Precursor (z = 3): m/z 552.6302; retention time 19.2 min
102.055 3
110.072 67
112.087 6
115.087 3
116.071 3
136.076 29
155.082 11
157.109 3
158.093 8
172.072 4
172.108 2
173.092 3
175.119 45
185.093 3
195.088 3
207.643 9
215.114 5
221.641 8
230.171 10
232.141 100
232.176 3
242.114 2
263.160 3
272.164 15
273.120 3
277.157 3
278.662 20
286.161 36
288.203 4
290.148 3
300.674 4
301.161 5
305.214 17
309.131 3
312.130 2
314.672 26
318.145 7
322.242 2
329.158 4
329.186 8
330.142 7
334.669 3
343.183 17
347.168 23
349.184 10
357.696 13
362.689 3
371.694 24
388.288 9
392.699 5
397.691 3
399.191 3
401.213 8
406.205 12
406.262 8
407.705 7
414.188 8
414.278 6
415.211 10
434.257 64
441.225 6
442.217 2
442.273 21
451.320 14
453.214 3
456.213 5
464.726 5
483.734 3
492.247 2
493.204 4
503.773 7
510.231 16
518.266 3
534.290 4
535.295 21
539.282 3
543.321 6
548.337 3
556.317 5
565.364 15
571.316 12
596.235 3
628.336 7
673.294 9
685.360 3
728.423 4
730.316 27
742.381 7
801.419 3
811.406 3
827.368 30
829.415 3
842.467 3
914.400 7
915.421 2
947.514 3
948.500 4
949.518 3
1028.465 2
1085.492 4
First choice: [TMTpro]-HNEENYNK[TMTpro] (prob. 0.90)
Monoisotopic mass: 1654.8560 Da; Precursor error: +7.7 ppm; Bond coverage: 7 of 7; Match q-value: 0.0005; Neutral mass: 1654.869 Da; Stretches of unproven order: none
Assignments:
imm(H): 110.072
imm(Y): 136.076
b1: 442.273
b2++: 278.662
cleaved tag: 305.214
b3++: 343.183
y2: 565.364
y1: 451.320
b1++: 221.641
b4++: 407.705
a1: 414.278
b5-NH3++: 456.213
b5++: 464.726
b2: 556.317
y3: 728.423
imm(E): 102.055
b3: 685.360
y2-NH3: 548.337
b3-NH3++: 334.669
y4: 842.467
b4-NH3++: 399.191
Another precursor seems to contribute: [TMTpro]-EHGNSPGYYDGR, 3+, precursor 552.60. Ions: y1 175.119, y2 232.141, y3 347.168, y4 510.231, b2 571.316, b3 628.336, y5 673.294, y6 730.316, b4 742.381, y7 827.368, b5 829.415, y8 914.400

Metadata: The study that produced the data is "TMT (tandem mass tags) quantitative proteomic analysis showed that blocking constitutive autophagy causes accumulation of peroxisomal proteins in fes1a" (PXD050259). The sample was taken from Arabidopsis thaliana. Recorded for this sample: material: seedlings; medium: MS solid medium. Proteolysis: trypsin. Peptides were fragmented with HCD and the spectra were recorded on Q Exactive HF.